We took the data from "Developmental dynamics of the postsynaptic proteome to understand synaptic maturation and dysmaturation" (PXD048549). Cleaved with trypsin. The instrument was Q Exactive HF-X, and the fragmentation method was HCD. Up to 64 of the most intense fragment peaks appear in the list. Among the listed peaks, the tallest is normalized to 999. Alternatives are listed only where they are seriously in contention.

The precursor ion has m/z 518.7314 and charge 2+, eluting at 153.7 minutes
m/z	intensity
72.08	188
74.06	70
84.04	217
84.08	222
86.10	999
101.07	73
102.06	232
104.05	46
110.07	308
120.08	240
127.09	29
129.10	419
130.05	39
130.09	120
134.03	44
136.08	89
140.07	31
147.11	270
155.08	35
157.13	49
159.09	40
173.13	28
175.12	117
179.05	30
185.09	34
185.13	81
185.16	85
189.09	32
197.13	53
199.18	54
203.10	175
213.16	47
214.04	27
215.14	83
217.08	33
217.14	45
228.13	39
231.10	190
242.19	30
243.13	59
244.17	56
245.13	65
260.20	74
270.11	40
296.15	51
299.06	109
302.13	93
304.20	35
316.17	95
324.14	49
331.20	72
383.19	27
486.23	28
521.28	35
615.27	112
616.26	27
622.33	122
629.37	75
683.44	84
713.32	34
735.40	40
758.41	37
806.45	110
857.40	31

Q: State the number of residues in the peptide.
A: It has 7 residues.

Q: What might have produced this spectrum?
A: HWYEC(cm)LK
Conf.: 0.95

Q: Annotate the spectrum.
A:
ion	m/z
E-18 immonium	84.04
K-17 immonium	84.08
L/I immonium	86.10
E immonium	102.06
H immonium	110.07
y1-18	129.10
y1-17	130.09
Y immonium	136.08
y1	147.11
W immonium	159.09
y2-18	242.19
y2	260.20
a2	296.15
b2	324.14
b4	616.26
y5	713.32

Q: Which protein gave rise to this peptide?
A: Rabphilin-3A (Rph3a, P47708, Mus musculus), residues 654 to 660; it is shared, with other genes numbering 1.

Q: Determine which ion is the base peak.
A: Peak m/z 86.10 -> L/I immonium: the immonium ion of leucine or isoleucine.

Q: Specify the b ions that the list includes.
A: b2 and b4.